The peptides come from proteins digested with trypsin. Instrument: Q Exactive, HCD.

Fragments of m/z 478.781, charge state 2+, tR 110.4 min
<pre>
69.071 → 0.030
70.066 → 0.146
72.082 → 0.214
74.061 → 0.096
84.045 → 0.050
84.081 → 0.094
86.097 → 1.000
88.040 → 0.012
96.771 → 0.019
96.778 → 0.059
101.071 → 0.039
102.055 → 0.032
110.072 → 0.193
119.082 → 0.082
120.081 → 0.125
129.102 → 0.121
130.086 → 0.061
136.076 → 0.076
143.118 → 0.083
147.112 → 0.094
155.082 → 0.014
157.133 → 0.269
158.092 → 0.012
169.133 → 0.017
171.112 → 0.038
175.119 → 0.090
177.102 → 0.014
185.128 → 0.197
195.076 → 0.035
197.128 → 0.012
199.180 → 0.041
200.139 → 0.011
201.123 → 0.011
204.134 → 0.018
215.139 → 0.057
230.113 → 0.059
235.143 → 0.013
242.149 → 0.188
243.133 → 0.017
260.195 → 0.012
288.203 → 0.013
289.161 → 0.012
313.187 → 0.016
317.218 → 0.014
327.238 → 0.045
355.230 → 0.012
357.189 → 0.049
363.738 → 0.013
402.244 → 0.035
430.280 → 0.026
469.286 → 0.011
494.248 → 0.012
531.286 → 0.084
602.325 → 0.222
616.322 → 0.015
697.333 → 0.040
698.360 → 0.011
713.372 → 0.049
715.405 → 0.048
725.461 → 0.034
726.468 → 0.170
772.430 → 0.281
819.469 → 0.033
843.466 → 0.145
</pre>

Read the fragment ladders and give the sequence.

Since the precursor at m/z 478.781 has charge 2+, its neutral mass is 955.547 Da.

In the y series, reading runs from the C-terminus and begins at water plus a proton (19.018):
y1 175.119: +156.101 = R
y2 289.161: +114.042 = N
y3 402.244: +113.083 = L/I
y4 531.286: +129.042 = E
y5 602.325: +71.039 = A
y6 715.405: +113.080 = L/I
y7 772.430: +57.025 = G
y8 843.466: +71.036 = A
Beyond the last y ion, up to the whole peptide (MH+): 113.09 = L/I

From a start of one proton (1.007), the b ions read from the N-terminal end:
b2 185.128: +184.121 = a gap that fits A + L/I (order open)
b3 242.149: +57.021 = G
b4 355.230: +113.081 = L/I

The peptide in the match is IAGLAEINR, at 955.545 Da by calculation. These steps cannot tell L from I.

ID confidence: 99%
Fragment matches:
175.12	y(1) +R
289.16	y(2) +N
402.24	y(3) +I
531.29	y(4) +E
602.33	y(5) +A
715.41	y(6) +L
772.43	y(7) +G
843.47	y(8) +A
185.13	b(2) +IA
242.15	b(3) +G
355.23	b(4) +L
158.09	y(1)-NH3
157.13	a(2)
327.24	a(4)
143.12	int GL-CO
171.11	int GL
215.14	int EI-CO
243.13	int EI
313.19	int AGLA
84.05	imm. E-H2O
86.10	imm. L/I
102.06	imm. E